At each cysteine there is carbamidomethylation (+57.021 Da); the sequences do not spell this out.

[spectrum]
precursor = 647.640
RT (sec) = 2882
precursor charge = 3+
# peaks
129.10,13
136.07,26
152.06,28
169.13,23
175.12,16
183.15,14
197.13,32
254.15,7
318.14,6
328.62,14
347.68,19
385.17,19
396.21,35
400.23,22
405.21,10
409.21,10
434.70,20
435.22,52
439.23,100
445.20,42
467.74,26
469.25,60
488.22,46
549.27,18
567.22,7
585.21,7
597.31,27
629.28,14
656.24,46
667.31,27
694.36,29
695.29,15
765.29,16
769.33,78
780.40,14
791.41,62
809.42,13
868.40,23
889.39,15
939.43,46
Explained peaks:
* 175.12 = y1 +R
* 400.23 = y3 +PQ
* 567.22 = y4 +S[Phospho]
* 695.29 = y6 +GA
* 889.39 = y8 +PP
* 445.20 = y8^2+
* 585.21 = b5
* 656.24 = b6 +A
* 328.62 = b6^2+
* 769.33 = b7 +L
* 385.17 = b7^2+
* 868.40 = b8 +V
* 434.70 = b8^2+
* 939.43 = b9 +A
* 469.25 = y4-98
* 597.31 = y6-98
* 694.36 = y7-98
* 347.68 = y7-98^2+
* 791.41 = y8-98
* 396.21 = y8-98^2+
Sequence: HSCAEALVALPPGAS[Phospho]PQR
ID confidence: 0.99
Mods: phosphorylation on S15; Formula: C79H130N25O28PS; Intensity explained: 55%; Source protein: Nuclear factor of activated T-cells, cytoplasmic 2 (NFATC2, Q13469); Protein positions: 254-271; Taxon: Homo sapiens; Observed mass: 1939.898 Da; Stretches of unproven order: H1-E5, G13-A14, P16-Q17

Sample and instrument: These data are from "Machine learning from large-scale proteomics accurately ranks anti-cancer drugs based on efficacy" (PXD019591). Organism(s): Homo sapiens. The digestion used trypsin. MS instrument: Q Exactive Plus.